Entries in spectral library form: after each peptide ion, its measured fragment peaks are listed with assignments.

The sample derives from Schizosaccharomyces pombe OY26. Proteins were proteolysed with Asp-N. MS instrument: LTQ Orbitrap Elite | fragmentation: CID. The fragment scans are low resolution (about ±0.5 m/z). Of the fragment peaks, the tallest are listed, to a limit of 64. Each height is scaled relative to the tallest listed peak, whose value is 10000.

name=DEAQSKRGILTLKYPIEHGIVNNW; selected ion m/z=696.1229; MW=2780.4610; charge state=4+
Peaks
m=535.42;h=335 m=582.60;h=179
m=591.77;h=148 m=605.86;h=252
m=612.51;h=158 m=616.80;h=443
m=632.64;h=148 m=636.21;h=145
m=641.15;h=868[b6-H2O] m=643.23;h=147
m=645.60;h=2290[y5] m=647.54;h=313
m=648.40;h=267 m=652.28;h=228
m=655.82;h=190 m=657.13;h=337
m=658.97;h=156 m=663.36;h=292
m=707.78;h=143 m=713.65;h=1055
m=721.05;h=607[b13²⁺] m=721.68;h=261
m=723.25;h=145 m=736.22;h=170
m=741.11;h=259 m=741.87;h=415
m=746.19;h=187 m=747.33;h=147
m=750.78;h=1260[b20³⁺] m=751.41;h=1213[y19³⁺]
m=754.50;h=145 m=760.17;h=223
m=773.99;h=157 m=775.16;h=323
m=776.32;h=273 m=777.71;h=157
m=778.74;h=251 m=779.47;h=185
m=780.40;h=220 m=783.57;h=533
m=784.40;h=2367 m=786.70;h=421
m=789.54;h=201 m=790.27;h=146
m=793.70;h=254 m=800.45;h=144
m=802.62;h=472[b14²⁺] m=803.62;h=177
m=806.35;h=182 m=809.67;h=643
m=822.24;h=3433[b22³⁺ or y7-NH3] m=825.92;h=154
m=840.26;h=210 m=850.52;h=259
m=851.32;h=161 m=853.89;h=217
m=854.86;h=1869 m=859.89;h=3130[b23³⁺]
m=860.54;h=10000 m=861.49;h=374
m=866.74;h=193 m=879.75;h=148
m=972.30;h=162 m=1125.86;h=155
END
Assignment confidence: 0.98